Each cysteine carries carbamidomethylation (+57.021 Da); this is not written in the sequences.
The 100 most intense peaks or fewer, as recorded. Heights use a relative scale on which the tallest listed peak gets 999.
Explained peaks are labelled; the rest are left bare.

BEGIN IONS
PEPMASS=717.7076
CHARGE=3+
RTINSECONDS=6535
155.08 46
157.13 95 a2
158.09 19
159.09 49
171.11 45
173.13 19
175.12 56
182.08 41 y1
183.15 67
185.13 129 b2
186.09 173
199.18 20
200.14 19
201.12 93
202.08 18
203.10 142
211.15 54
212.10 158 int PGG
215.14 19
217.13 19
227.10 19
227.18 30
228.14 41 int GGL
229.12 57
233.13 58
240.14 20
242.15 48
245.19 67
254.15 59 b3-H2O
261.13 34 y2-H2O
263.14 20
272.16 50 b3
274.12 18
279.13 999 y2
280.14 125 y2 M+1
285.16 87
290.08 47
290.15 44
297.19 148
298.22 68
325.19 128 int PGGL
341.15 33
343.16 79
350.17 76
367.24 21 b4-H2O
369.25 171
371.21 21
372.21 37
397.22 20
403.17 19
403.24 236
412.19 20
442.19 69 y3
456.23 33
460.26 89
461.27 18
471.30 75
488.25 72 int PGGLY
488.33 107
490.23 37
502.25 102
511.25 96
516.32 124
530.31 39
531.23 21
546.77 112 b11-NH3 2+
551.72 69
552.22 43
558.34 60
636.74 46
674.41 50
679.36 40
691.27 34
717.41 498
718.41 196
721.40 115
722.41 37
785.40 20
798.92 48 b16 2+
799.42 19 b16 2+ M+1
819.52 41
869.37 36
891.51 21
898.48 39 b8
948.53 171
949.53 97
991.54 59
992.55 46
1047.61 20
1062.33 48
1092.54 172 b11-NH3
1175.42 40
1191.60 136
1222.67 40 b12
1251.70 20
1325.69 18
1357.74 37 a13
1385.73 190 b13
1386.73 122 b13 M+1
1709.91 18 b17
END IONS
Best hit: IASIQDNRPGGLYPGGLYPY (prob. 0.90)
Formula: C99H147N25O29; Monoisotopic mass: 2150.0797 Da; Error: +9.9 ppm; Matched intensity: 36%; Cleavages seen: 9 of 19; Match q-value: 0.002; From protein: C-factor (NEMVEDRAFT_v1g139364, A7SZQ6); Protein positions: 162-181; Taxon: Nematostella vectensis; Order not shown by the fragments: I1-A2, I4-R8, P9-L12, P14-G16

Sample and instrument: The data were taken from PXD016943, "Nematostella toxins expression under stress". Derived from Nematostella vectensis. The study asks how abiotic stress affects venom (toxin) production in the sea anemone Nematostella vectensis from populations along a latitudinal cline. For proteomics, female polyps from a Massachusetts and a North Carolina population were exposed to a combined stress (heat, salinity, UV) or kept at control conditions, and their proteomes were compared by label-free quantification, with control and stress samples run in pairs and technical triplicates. Experimental condition: material: whole polyps (3 females pooled); strain: North Carolina population; treatment: control (20 °C, normal conditions). Proteins were proteolysed with trypsin. The instrument was Q Exactive, and the fragmentation method was HCD.